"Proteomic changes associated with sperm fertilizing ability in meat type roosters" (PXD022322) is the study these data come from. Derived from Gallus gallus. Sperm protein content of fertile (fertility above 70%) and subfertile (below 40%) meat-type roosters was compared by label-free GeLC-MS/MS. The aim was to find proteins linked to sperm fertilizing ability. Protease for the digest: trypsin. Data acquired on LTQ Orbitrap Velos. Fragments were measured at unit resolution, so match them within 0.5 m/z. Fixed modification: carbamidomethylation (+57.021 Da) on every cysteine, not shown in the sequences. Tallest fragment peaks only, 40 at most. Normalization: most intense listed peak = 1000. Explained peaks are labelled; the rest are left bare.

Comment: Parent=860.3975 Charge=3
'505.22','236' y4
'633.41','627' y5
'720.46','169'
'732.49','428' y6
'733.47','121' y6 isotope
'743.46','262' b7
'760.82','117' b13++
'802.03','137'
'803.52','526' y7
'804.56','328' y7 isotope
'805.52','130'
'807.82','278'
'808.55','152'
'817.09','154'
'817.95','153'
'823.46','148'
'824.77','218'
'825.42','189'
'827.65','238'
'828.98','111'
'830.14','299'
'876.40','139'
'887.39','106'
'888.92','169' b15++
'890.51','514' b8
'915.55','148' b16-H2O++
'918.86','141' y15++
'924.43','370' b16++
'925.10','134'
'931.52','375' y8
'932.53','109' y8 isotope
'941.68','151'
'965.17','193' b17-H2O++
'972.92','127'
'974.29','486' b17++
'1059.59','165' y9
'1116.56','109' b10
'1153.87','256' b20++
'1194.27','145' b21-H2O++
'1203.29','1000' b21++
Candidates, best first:
1. AVIKDTDM[+15.9949]PEEM[+15.9949]QQQAVQCAVR	high
Elemental formula: C104H175N31O39S3 | Calculated monoisotopic mass: 2578.1826 Da | Intensity explained: 69% | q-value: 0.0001 | Species: Gallus gallus | Neutral mass: 2578.171 Da | Order not shown by the fragments: A1-D7, P9-E10, E11-Q13, C19-A20